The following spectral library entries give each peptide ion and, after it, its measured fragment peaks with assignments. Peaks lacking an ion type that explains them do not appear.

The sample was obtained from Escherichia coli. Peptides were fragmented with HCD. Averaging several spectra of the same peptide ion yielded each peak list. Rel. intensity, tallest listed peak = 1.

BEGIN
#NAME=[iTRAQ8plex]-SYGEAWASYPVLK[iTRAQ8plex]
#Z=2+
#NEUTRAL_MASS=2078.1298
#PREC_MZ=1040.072
m/e	norm. int.	ion
136.0768	0.33	immonium Y
159.0927	0.20	immonium W
305.2114	0.58	tag ion
392.2449	0.48	b(1)+
451.3187	1.00	y(1)+
555.3097	0.11	b(2)+
564.4071	0.36	y(2)+
661.3840	0.34	y(9)-NH3++
713.3755	0.21	a(4)+
741.3771	0.51	b(4)+
760.5260	0.70	y(4)+
812.4127	0.51	b(5)+
923.5779	0.19	y(5)+
998.4892	0.37	b(6)+
1138.5468	0.30	b(8)-H2O+
1156.5519	0.21	b(8)+
1291.6338	0.11	a(9)+
1301.5999	0.22	b(9)-H2O+
1319.6206	0.26	b(9)+
END
P(correct): 0.99